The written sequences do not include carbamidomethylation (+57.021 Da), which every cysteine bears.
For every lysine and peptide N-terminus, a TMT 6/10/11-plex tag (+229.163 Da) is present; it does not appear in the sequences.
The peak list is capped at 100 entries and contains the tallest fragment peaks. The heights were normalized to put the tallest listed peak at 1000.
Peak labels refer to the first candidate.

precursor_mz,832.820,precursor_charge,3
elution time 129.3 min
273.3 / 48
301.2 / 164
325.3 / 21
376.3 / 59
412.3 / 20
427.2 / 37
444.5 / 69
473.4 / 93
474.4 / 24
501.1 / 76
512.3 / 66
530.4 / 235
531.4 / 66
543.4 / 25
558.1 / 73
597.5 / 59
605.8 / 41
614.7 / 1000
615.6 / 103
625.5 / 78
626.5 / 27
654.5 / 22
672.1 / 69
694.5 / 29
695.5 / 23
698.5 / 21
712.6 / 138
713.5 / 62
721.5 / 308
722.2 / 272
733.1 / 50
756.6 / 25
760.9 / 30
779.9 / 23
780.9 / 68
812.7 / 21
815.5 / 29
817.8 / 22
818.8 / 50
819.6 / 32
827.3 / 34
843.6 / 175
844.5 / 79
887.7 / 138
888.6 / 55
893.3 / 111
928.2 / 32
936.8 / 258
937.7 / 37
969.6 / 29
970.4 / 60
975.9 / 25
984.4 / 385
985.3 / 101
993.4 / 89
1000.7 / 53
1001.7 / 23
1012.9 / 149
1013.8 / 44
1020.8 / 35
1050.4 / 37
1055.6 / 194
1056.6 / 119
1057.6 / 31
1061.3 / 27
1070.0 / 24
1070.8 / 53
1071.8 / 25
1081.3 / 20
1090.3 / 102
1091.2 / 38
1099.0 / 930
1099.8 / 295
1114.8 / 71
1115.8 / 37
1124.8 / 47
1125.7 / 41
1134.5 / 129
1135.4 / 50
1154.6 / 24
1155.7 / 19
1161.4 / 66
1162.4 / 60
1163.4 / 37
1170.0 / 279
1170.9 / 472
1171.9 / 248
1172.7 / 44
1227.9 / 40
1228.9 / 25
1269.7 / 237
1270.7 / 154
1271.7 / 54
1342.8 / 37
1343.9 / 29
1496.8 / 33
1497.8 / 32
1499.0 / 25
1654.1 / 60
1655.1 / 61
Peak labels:
273.3 a1
301.2 b1
376.3 y1
473.4 y2
474.4 y2 13C
512.3 b3
530.4 y3
531.4 y3 13C
597.5 a4
614.7 y7 2+
625.5 b4
626.5 b4 13C
672.1 y8 2+
712.6 b5 or y9-H2O 2+
721.5 y9 2+
843.6 b6
844.5 b6 13C
887.7 y4
888.6 y4 13C
893.3 y12 2+
936.8 y13 2+
984.4 b14 2+
993.4 y14 2+
1000.7 y5
1001.7 y5 13C
1012.9 b15 2+
1050.4 y15 2+
1055.6 b8
1056.6 b8 13C
1061.3 b16 2+
1099.0 y16 2+
1114.8 y6
1115.8 y6 13C
1154.6 b9
1155.7 b9 13C
1227.9 y7
1228.9 y7 13C
1269.7 b10
1270.7 b10 13C
1342.8 y8
1343.9 y8 13C
1496.8 b12
1497.8 b12 13C
1654.1 y11
1655.1 y11 13C
Interpretation: APNISMPDVDLNLKGPK, near certain, 99%
PTMs: only the fixed ones
Molecular formula: C103[13C]12H193N24[15N]3O31S
Explained intensity: 62%
Cleavages seen: 15 of 16
Organism: Homo sapiens
Order not fixed by the main ion series: P7-D8

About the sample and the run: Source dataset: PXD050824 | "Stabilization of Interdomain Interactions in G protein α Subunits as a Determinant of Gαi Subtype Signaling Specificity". This sample is of Homo sapiens origin. Enzyme used for proteolysis: trypsin. Fragmentation by CID; spectra measured on Orbitrap Fusion. Fragment m/z values are accurate only to about 0.5.